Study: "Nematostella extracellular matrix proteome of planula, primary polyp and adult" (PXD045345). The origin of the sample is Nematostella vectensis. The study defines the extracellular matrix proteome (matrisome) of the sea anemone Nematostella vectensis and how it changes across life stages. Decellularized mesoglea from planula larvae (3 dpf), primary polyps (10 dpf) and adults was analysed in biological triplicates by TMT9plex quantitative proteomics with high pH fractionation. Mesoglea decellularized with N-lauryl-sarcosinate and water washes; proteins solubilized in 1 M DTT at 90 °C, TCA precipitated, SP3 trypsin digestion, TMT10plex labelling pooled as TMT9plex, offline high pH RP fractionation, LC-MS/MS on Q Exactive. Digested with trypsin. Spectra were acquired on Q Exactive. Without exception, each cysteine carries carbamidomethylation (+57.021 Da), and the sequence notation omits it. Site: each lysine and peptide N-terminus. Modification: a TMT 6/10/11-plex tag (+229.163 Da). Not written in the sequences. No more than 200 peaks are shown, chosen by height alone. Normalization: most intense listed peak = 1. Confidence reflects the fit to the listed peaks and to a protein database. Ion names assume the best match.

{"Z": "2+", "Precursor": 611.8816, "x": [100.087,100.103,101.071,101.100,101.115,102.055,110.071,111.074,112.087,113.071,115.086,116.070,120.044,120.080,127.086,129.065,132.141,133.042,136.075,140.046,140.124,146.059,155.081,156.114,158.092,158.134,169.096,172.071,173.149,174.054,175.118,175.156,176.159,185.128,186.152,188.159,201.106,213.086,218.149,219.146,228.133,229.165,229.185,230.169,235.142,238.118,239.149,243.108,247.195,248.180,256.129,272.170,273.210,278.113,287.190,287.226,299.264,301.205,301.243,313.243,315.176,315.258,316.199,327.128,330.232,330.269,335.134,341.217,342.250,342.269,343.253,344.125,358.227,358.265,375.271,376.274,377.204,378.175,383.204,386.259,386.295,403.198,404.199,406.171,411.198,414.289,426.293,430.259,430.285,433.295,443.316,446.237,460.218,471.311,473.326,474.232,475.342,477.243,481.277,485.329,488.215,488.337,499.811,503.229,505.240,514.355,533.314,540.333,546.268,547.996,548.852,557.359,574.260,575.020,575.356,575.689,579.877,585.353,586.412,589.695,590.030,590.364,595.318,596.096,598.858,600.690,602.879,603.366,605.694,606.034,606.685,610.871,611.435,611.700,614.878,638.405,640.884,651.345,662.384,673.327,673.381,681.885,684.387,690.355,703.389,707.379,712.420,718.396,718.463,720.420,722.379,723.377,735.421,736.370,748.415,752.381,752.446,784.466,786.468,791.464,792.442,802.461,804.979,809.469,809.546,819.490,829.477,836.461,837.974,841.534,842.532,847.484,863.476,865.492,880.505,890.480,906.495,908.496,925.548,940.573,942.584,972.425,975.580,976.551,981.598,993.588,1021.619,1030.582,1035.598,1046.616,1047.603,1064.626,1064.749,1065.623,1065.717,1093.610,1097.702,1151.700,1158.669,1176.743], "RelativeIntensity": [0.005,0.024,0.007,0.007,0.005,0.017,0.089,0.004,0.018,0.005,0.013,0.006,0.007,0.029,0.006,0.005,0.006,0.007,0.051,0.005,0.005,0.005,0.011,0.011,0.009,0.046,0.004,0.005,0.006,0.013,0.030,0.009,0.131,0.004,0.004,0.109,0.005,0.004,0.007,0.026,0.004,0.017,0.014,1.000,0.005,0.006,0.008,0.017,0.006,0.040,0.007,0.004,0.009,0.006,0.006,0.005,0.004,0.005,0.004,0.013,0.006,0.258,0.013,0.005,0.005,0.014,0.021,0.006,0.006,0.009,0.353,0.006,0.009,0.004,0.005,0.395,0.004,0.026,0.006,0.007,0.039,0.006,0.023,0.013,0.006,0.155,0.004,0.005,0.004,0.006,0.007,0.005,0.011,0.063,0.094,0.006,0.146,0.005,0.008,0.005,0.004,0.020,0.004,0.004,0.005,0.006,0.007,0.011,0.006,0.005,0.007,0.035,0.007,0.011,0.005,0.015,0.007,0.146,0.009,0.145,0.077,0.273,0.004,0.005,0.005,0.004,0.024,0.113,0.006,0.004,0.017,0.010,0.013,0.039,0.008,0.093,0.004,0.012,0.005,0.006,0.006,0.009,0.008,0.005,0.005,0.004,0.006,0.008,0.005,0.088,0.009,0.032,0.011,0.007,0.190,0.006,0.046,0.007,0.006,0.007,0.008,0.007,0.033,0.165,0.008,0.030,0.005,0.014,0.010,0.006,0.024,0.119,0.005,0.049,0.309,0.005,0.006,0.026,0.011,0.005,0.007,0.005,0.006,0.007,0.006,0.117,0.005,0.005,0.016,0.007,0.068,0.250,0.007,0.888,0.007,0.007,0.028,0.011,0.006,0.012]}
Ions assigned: y1 = 376.274; y2 = 475.342; y3 = 638.405; y4 = 752.446; y5 = 809.469; y6 = 880.505; b1 = 343.253; b2 = 414.289; b3 = 471.311; b4 = 585.353; b5 = 748.415; b6 = 847.484; y1-H2O = 358.265; y4-NH3 = 735.421; y5-NH3 = 792.442; y6-NH3 = 863.476; b6-H2O = 829.477; a1 = 315.258; a2 = 386.295; a3 = 443.316; a4 = 557.359; a5 = 720.420; a6 = 819.490; precursor-H2O 2+ = 602.879; precursor-NH3 2+ = 603.366; int. AGN = 243.108; int. GNY = 335.134; int. AGNY = 406.171; imm(Y) = 136.075; whole tag = 230.169
Leading candidate: LAGNYVK, confident
Monoisotopic mass: 1221.7487 Da; Error: -0.0 ppm; Explained intensity: 51%; Bonds covered: 6 of 6; Source protein: DH domain-containing protein (NEMVEDRAFT_v1g104774, A7S503)